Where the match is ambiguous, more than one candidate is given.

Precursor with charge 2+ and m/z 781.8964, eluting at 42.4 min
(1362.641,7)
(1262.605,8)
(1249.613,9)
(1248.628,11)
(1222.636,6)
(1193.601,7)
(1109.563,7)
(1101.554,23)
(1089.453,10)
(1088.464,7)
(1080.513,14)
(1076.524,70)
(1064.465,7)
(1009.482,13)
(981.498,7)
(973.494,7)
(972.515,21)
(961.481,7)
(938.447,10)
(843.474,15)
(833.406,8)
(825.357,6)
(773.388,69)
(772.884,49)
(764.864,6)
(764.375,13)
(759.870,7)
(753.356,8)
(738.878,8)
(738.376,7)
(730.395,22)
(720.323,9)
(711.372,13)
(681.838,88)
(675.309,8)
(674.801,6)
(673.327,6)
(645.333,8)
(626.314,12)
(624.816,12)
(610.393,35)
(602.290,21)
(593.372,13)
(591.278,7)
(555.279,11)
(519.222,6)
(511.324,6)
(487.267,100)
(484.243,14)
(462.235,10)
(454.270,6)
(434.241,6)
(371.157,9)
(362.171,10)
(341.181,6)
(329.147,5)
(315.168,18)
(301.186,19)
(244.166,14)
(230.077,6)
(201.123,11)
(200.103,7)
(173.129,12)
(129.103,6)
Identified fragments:
244.166  y2
301.186  y3
487.267  y4
602.290  y5
730.395  y6
843.474  y7
972.515  y8
1101.554  y9
1248.628  y10
624.816  y10++
681.838  y11++
738.376  y12++
201.123  b2
315.168  b3
462.235  b4
591.278  b5
720.323  b6
833.406  b7
1076.524  b9
1262.605  b10
129.103  y1-H2O
673.327  y11-NH3++
173.129  a2
434.241  a4
772.884  precursor-H2O++
773.388  precursor-NH3++
738.878  y12++ isotope
Best hit: SLNFEELKDWGPK
How sure: 99%
Modifications: none; Formula: C72H107N17O22; Calculated mass: 1561.7777 Da; Precursor mass error: +0.4 ppm; Measured neutral mass: 1561.778 Da; Order not fixed by the main ion series: P12-K13

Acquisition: Conditions of this sample: run type: standard. MS2 fragmentation method: HCD. These are synthetic peptides, not a digest.